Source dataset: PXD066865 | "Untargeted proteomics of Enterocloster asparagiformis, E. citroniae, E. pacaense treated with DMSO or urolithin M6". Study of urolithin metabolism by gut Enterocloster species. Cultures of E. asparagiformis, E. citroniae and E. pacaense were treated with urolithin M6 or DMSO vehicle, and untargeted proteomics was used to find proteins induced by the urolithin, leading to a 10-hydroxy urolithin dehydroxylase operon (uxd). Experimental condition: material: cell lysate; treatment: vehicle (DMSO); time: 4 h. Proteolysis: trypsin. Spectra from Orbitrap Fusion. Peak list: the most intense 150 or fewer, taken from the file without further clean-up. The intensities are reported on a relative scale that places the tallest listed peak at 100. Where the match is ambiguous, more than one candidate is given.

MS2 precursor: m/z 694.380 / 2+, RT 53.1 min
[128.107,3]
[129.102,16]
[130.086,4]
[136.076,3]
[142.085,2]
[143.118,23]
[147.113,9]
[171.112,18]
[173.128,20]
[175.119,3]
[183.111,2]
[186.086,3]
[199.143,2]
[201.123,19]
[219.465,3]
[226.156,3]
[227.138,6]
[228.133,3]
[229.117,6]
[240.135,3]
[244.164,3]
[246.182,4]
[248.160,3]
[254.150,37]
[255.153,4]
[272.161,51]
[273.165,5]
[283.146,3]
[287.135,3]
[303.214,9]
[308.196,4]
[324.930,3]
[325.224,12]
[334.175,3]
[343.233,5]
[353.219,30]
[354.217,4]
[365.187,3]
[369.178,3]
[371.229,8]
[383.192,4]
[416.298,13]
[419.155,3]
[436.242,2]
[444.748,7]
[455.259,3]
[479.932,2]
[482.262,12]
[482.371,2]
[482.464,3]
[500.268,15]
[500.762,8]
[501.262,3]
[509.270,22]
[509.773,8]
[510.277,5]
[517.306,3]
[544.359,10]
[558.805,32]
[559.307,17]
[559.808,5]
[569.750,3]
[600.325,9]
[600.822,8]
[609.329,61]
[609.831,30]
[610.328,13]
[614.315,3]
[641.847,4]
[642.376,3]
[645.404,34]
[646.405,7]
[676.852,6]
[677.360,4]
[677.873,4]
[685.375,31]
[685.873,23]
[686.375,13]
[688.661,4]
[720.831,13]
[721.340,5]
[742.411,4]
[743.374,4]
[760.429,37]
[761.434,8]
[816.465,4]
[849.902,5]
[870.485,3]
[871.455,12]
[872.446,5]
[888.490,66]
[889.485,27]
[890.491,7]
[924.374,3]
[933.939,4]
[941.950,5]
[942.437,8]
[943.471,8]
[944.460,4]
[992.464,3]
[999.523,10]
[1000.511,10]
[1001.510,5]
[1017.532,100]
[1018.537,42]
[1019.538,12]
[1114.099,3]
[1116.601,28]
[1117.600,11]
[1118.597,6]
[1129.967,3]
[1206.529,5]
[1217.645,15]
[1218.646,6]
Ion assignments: y(1)+ (147.113) | y(2)+ (303.214) | y(3)+ (416.298) | y(4)+ (544.359) | y(5)+ (645.404) | y(6)+ (760.429) | y(7)+ (888.490) | y(7)++ (444.748) | y(8)+ (1017.532) | y(8)++ (509.270) | y(9)+ (1116.601) | y(9)++ (558.805) | y(10)+ (1217.645) | y(10)++ (609.329) | b(2)+ (171.112) | b(3)+ (272.161) | b(4)+ (371.229) | b(5)+ (500.268) | y(1)-H2O+ (129.102) | y(1)-NH3+ (130.086) | y(7)-H2O+ (870.485) | y(7)-NH3+ (871.455) | y(8)-H2O+ (999.523) | y(8)-NH3+ (1000.511) | y(8)-NH3++ (500.762) | y(10)-H2O++ (600.325) | b(3)-H2O+ (254.150) | b(4)-H2O+ (353.219) | b(5)-H2O+ (482.262) | a(2)+ (143.118) | a(3)+ (244.164) | a(4)+ (343.233) | prec-H2O++ (685.375) | int TV-CO (173.128) | int TV-H2O (183.111) | int TV (201.123) | int VE (229.117) | b(3)-H2O+ isotope (255.153) | b(3)+ isotope (273.165) | y(8)-NH3++ isotope (501.262) | y(8)++ isotope (509.773) | y(8)++ 2nd isotope (510.277) | y(9)++ isotope (559.307) | y(9)++ 2nd isotope (559.808) | y(10)-H2O++ isotope (600.822) | y(10)++ isotope (609.831) | y(10)++ 2nd isotope (610.328) | y(5)+ isotope (646.405) | prec-H2O++ isotope (685.873) | prec-H2O++ 2nd isotope (686.375) | y(6)+ isotope (761.434) | y(8)-NH3+ isotope (1001.510) | y(8)+ isotope (1018.537) | y(8)+ 2nd isotope (1019.538) | y(9)+ isotope (1117.600) | y(9)+ 2nd isotope (1118.597) | y(10)+ isotope (1218.646)
Potential peptides:
#1 GLTVEQDTQLRK	99%
Mods: none
Calculated mass: 1386.7467 Da
Explained intensity: 80%
Bonds covered: 10 of 11
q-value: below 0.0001
Observed mass: 1386.745 Da
Order not shown by the fragments: G1-L2